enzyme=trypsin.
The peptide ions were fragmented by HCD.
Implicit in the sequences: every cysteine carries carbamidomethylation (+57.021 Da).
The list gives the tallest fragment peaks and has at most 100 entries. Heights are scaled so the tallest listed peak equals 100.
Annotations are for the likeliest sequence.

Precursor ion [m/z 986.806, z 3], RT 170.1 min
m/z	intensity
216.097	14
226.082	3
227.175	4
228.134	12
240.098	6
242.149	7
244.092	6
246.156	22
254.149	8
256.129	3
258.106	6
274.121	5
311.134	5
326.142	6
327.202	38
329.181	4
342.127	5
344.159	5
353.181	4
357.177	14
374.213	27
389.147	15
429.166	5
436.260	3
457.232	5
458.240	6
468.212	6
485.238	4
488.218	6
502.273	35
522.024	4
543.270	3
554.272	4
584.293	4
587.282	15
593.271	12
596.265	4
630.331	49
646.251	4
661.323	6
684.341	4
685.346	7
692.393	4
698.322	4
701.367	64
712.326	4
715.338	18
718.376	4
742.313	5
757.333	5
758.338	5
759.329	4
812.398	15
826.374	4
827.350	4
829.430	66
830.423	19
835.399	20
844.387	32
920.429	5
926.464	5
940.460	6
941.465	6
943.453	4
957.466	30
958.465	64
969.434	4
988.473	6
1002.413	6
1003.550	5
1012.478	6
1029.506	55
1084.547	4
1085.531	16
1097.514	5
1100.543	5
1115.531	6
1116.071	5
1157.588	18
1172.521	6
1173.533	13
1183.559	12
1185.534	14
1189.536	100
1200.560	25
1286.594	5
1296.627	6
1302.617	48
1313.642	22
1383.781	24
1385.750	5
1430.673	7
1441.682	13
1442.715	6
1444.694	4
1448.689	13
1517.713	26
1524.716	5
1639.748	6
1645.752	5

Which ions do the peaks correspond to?
246.156 -> y2 +AR, 374.213 -> y3 +Q, 502.273 -> y4 +Q, 630.331 -> y5 +Q, 701.367 -> y6 +A, 829.430 -> y7 +Q, 958.465 -> y8 +E, 1029.506 -> y9 +A, 1189.536 -> y10 +C, 1302.617 -> y11 +L, 1430.673 -> y12 +Q, 1517.713 -> y13 +S, 1645.752 -> y14 +Q, 327.202 -> b3 +VVQ, 458.240 -> b4 +M, 587.282 -> b5 +E, 715.338 -> b6 +Q, 844.387 -> b7 +E, 957.466 -> b8 +L, 1085.531 -> b9 +Q, 1200.560 -> b10 +D, 1313.642 -> b11 +L, 1441.682 -> b12 +Q, 485.238 -> y4-NH3, 684.341 -> y6-NH3, 812.398 -> y7-NH3, 1012.478 -> y9-NH3, 1172.521 -> y10-NH3, 698.322 -> b6-NH3, 826.374 -> b7-H2O, 827.350 -> b7-NH3, 940.460 -> b8-NH3, 1296.627 -> b11-NH3, 1639.748 -> b14-NH3, 216.097 -> int(QS), 228.134 -> int(VQ), 240.098 -> int(EQ-H2O), 242.149 -> int(LQ), 244.092 -> int(QD), 258.106 -> int(EQ), 274.121 -> int(LC), 326.142 -> int(QSQ-H2O), 329.181 -> int(LQS), 344.159 -> int(QSQ), 357.177 -> int(LQD), 389.147 -> int(QME), 488.218 -> int(VQME), 941.465 -> b8-NH3 isotope

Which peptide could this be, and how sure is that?
1. VVQMEQELQDLQSQLCAEQAQQQAR - secure, 99%

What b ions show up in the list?
b3, b4, b5, b6, b7, b8, b9, b10, b11 and b12.

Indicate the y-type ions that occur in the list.
y2, y3, y4, y5, y6, y7, y8, y9, y10, y11, y12, y13 and y14.